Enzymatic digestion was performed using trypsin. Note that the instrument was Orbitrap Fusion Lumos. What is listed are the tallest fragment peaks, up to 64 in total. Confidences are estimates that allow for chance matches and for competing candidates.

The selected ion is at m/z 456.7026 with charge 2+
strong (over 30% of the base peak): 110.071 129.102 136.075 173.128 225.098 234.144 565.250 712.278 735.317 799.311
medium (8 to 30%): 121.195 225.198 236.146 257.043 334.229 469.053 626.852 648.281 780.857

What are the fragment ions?
234.144  y2
565.250  y5
712.278  y6
799.311  y7
129.102  y1-H2O
648.281  y6-CH4SO
735.317  y7-CH4SO
173.128  a2

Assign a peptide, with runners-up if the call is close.
#1 LSM[Oxidation]TDDSK: firm